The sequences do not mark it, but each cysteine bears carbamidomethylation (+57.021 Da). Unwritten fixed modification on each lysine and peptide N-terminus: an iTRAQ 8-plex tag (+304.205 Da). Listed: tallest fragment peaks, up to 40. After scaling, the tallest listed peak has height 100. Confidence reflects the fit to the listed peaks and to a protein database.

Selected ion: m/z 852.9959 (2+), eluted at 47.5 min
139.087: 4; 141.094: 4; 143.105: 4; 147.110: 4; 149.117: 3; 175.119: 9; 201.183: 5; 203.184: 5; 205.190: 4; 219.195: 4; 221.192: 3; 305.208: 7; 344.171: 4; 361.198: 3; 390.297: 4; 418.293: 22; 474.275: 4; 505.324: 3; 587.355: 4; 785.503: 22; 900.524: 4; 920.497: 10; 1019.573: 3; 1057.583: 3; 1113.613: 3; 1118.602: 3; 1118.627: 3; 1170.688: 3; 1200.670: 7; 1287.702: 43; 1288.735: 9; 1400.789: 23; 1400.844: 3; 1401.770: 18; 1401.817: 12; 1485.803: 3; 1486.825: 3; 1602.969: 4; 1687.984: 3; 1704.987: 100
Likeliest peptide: ISSNVDVVLLWR
P(correct): 0.99
Runners-up: nothing close
Mods: only the fixed ones
Theoretical neutral mass: 1703.9877 Da
Precursor error: -6.1 ppm
Explained intensity: 64%
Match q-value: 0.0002
Organism: Felis catus
Neutral mass: 1703.977 Da
Assignments: 1704.987 precursor; 1287.702 y11; 418.293 b1; 785.503 y6; 920.497 b6; 175.119 y1; 1200.670 y10; 390.297 a1; 587.355 y4; 474.275 y3; 900.524 y7; 344.171 y2-17; 505.324 b2; 1019.573 b7; 1118.627 b8; 361.198 y2

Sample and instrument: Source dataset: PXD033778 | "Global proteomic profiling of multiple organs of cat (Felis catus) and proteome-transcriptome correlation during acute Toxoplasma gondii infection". The sample was sourced from Felis catus. Conditions of this sample: time: 7 days post-infection. Proteins were cut into peptides with trypsin. What were the spectra measured on? TripleTOF 5600.